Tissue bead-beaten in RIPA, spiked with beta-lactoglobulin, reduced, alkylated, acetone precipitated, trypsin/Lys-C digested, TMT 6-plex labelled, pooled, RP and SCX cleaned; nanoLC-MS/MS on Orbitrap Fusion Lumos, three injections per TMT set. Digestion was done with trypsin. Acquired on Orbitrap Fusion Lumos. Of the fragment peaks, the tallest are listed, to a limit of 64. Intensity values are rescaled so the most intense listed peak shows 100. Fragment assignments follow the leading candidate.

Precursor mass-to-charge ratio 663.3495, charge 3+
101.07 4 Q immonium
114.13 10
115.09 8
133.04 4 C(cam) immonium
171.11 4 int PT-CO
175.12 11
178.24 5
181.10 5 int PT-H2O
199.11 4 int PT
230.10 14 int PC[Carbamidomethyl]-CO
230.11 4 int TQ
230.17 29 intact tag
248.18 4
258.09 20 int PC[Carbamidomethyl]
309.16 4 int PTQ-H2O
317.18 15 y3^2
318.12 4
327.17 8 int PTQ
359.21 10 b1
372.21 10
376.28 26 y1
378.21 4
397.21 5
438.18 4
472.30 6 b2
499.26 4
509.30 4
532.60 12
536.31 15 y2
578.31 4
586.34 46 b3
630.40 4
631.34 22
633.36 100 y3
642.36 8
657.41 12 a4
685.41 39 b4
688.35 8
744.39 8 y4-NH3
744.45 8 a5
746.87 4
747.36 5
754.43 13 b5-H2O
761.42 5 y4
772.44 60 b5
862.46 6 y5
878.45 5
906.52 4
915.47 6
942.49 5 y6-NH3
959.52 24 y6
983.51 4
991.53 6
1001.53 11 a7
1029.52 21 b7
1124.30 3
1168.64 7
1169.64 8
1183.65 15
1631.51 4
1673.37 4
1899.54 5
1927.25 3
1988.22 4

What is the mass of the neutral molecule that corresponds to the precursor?
M = (m/z − 1.00728) × 3 = 1987.027 Da.

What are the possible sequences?
[TMT6plex]-ELNVSPC[Carbamidomethyl]PTQPC[Carbamidomethyl]K[TMT6plex]
Conf.: secure, 99%

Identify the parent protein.
NPC intracellular cholesterol transporter 2 (NPC2, M3X1L5), residues 36 to 48.